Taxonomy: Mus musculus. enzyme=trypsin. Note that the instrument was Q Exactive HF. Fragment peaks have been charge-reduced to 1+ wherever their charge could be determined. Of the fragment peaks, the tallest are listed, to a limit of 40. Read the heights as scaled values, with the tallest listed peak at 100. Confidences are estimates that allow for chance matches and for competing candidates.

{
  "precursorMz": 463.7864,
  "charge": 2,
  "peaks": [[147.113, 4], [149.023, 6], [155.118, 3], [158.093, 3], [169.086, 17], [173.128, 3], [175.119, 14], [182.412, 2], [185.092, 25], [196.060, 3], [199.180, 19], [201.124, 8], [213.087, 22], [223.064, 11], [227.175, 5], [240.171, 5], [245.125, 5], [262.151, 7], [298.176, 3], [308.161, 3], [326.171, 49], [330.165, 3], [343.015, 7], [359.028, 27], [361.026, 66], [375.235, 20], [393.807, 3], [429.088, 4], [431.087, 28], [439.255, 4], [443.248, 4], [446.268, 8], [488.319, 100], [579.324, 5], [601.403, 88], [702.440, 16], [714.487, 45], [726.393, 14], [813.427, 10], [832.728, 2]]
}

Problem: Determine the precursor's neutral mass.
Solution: Taking the proton mass 1.00728 off the m/z and then multiplying by 2 gives 925.558 Da.

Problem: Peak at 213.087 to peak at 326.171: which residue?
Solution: The gap comes to 113.084. The residue that fits is leucine or isoleucine (L/I), residue mass 113.084.

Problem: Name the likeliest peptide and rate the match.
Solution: DPLILLSR [99%]

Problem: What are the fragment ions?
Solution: y(1)-NH3 at 158.093; internal LS-CO at 173.128; y(1) at 175.119; a(2) at 185.092; internal LI-CO at 199.180; internal LS at 201.124; b(2) at 213.087; internal LI at 227.175; y(2)-NH3 at 245.125; y(2) at 262.151; a(3) at 298.176; b(3)-H2O at 308.161; b(3) at 326.171; y(3) at 375.235; b(4) at 439.255; y(4) at 488.319; y(5) at 601.403; y(6) at 714.487

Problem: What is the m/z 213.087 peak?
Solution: It is b(2) at m/z 213.087: the first 2 residues (DP), charge 1+.

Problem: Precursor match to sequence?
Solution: The calculated m/z equals 463.7871; accordingly, the error equals -1.5 ppm.

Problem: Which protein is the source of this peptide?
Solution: Protein O-glucosyltransferase 1 (Poglut1, Q8BYB9), residues 219 to 226.